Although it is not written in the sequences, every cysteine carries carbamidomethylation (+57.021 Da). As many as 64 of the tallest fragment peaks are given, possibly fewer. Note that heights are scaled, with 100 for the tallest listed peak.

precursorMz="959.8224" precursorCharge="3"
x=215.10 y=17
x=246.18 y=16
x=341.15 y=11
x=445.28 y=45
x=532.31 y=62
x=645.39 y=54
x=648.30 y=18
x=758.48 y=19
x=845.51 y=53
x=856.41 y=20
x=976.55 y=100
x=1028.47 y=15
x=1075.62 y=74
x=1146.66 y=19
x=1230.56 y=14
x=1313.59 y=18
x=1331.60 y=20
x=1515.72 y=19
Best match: DVAEGREVGDTTTLADTAVMSIISAQVK
P(correct): 99%
Elemental formula: C120H205N33O46S; Theoretical neutral mass: 2876.4437 Da; Precursor mass error: +0.6 ppm; Bonds covered: 15 of 27; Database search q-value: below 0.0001
Peak labels: {"976.55": "y9", "1075.62": "y10", "532.31": "y5", "645.39": "y6", "845.51": "y8", "445.28": "y4", "1331.60": "b13", "856.41": "b8", "758.48": "y7", "1515.72": "b15", "1146.66": "y11", "1313.59": "b13-H2O", "215.10": "b2", "246.18": "y2", "1028.47": "b10", "1230.56": "b12"}

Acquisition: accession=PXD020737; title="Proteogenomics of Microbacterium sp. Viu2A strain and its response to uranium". Species sampled: Microbacterium sp. Experimental condition: strain: Viu2A. Digested with trypsin. MS/MS acquired on Q Exactive HF.